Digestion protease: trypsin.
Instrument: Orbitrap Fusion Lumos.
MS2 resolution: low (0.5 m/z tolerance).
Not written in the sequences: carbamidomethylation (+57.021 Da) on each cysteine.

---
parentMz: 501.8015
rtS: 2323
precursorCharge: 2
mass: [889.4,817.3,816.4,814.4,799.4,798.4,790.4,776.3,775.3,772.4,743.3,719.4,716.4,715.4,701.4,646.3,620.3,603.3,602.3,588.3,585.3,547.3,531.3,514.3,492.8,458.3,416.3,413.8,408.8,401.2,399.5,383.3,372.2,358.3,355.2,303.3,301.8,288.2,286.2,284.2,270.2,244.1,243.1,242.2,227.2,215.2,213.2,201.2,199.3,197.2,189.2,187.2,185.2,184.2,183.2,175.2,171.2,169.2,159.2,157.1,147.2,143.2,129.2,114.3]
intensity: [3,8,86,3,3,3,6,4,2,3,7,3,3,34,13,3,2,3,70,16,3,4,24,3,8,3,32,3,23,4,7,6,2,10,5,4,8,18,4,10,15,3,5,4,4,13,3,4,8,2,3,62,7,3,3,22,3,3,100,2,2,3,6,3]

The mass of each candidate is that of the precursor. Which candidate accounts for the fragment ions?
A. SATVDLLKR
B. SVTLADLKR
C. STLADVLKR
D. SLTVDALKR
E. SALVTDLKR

Choose B, SVTLADLKR.

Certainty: 99%
Peaks accounted for: {"157.1": "y1-H2O", "159.2": "a2", "169.2": "b2-H2O", "175.2": "y1", "187.2": "b2", "270.2": "b3-H2O", "286.2": "y2-NH3", "288.2": "b3", "301.8": "y5^2+", "303.3": "y2", "358.3": "y6^2+", "383.3": "b4-H2O", "401.2": "b4", "408.8": "y7^2+", "416.3": "y3", "458.3": "y8^2+", "492.8": "precursor-H2O^2+", "514.3": "y4-NH3", "531.3": "y4", "585.3": "y5-NH3", "602.3": "y5", "603.3": "y5 iso1", "715.4": "y6", "716.4": "y6 iso1", "798.4": "y7-H2O", "799.4": "y7-NH3", "816.4": "y7", "817.3": "y7 iso1"}